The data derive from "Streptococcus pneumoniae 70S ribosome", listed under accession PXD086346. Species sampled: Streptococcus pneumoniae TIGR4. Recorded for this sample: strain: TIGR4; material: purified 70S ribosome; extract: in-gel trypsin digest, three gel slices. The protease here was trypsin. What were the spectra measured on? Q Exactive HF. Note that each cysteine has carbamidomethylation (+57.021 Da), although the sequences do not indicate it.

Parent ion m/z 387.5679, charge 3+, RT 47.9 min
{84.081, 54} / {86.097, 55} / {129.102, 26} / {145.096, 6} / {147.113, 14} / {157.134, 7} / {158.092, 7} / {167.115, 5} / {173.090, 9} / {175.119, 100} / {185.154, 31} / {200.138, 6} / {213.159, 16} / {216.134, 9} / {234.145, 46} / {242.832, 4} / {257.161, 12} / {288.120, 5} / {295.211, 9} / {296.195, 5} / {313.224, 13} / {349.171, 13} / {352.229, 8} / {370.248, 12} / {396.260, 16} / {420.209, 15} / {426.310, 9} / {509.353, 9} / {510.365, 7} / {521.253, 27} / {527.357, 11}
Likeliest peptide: KAIITLTADSK (high, 99%)
Modified residues: none
Elemental formula: C51H93N13O17
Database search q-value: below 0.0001
Protein match: Large ribosomal subunit protein uL23 (rplW, Q97SV3)
Location: 78-88
Residues the ladder does not order: K1-A2
Peak assignments: Imm-K-NH3 = 84.08, Imm-L/I = 86.10, y1-H2O = 129.10, int TA-CO = 145.10, y1 = 147.11, int TA = 173.09, b2 = 200.14, y2-H2O = 216.13, y2 = 234.15, int TAD = 288.12, b3-H2O = 295.21, b3-NH3 = 296.20, b3 = 313.22, y3 = 349.17, y4 = 420.21, b4 = 426.31, b5-H2O = 509.35, y5 = 521.25, b5 = 527.36